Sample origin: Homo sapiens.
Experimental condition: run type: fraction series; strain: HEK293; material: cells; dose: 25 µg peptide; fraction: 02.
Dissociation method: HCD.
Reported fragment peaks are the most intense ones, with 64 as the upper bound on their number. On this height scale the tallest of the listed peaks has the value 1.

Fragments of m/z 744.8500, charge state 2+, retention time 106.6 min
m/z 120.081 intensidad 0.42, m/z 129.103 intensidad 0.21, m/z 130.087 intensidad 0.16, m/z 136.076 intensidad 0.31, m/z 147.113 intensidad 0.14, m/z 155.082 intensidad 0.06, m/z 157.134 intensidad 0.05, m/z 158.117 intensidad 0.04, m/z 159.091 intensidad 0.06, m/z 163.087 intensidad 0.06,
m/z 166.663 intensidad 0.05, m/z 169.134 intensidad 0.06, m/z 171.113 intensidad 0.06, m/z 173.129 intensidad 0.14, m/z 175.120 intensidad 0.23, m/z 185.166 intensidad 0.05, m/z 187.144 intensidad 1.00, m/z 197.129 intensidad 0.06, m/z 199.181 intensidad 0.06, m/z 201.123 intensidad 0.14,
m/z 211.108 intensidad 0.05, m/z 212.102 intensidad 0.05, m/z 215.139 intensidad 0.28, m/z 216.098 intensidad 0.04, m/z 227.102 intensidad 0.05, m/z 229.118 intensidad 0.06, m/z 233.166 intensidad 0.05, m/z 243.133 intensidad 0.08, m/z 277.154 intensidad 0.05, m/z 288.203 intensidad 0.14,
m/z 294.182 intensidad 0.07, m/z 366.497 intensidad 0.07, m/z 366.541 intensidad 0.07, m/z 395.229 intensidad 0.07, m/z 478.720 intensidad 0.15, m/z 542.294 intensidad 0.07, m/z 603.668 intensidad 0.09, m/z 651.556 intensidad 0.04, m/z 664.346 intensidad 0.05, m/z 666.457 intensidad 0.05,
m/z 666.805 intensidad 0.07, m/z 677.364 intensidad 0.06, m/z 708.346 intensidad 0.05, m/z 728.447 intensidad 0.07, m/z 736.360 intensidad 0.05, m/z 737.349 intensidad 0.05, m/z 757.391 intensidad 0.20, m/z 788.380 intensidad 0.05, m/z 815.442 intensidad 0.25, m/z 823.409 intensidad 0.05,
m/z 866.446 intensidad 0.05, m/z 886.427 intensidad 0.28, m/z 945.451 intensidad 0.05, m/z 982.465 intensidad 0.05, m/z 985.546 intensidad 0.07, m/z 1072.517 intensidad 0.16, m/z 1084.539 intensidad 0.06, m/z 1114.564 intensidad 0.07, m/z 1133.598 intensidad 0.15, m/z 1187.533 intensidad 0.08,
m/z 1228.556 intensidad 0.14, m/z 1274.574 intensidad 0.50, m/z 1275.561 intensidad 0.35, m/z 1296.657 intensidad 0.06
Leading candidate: TLSDWESQFTFK
Est. probability: 0.90
Other possibilities: n/a
Modified residues: none
Monoisotopic mass: 1487.6933 Da
Error: -5.2 ppm
Protein: Membrane-associated progesterone receptor component 1 (PGRMC1, O00264)
Location: 152-163
Taxon: Homo sapiens
Peak labels:
  120.081 imm(F)
  129.103 y1-H2O
  130.087 y1-NH3
  147.113 y1
  159.091 imm(W)
  173.129 internal LS-CO
  187.144 a2
  197.129 b2-H2O
  201.123 internal LS
  215.139 b2
  216.098 internal SQ
  277.154 y2-NH3
  294.182 y2
  395.229 y3
  542.294 y4
  757.391 y6
  886.427 y7
  1072.517 y8
  1187.533 y9
  1274.574 y10